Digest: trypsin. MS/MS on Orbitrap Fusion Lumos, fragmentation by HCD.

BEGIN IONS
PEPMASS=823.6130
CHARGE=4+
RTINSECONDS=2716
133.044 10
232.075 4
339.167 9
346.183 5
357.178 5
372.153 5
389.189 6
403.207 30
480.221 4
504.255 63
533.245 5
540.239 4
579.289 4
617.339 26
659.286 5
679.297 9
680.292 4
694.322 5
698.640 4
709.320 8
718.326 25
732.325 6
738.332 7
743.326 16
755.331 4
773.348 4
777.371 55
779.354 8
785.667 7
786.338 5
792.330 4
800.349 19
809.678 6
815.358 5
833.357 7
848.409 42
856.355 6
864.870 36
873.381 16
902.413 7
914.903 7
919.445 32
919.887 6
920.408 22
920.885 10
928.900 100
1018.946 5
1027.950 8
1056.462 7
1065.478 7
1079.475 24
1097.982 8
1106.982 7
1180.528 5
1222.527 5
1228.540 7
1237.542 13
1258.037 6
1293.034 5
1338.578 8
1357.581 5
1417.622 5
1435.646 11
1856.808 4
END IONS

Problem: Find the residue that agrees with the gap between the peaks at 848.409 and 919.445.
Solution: The residue matching the gap of 71.036 is alanine (A), residue mass 71.037.

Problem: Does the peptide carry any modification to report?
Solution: Yes, the peptide carries carbamidomethylation on C21 and carbamidomethylation on C24.

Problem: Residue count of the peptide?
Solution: 30 residues in total.

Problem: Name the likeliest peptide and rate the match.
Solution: AAEAHVDAHYYEQNEQPTGTC(cam)AAC(cam)ITGGNR
Confidence: 99%

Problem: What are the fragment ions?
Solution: immonium C(cam) 133.04, int C(cam)A 232.08, y3+ 346.18, int PTGT 357.18, int EQN 372.15, y7++ 389.19, y4+ 403.21, b5+ 480.22, y5+ 504.26, b10++ 533.25, y10++ 540.24, b6+ 579.29, y6+ 617.34, b12++ 679.30, b7+ 694.32, y14-H2O++ 709.32, y14++ 718.33, b20+++ 738.33, b13++ 743.33, y15-H2O++ 773.35, y7+ 777.37, b14++ 800.35, y8+ 848.41, b15-NH3++ 856.36, b15++ 864.87, b9+ 902.41, y9+ 919.45, b16-H2O++ 919.89, b16++ 928.90, b18-H2O++ 1018.95, b18++ 1027.95, b19++ 1056.46, b10+ 1065.48, y10+ 1079.48, b20-H2O++ 1097.98, b20++ 1106.98, y11+ 1180.53, b22++ 1222.53, b11+ 1228.54, y12+ 1237.54, b23++ 1258.04, b12+ 1357.58, y14+ 1435.65, b16+ 1856.81

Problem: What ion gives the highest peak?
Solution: The identity of the m/z 928.900 peak is b16++: the first 16 residues (AAEAHVDAHYYEQNEQ), charge 2+.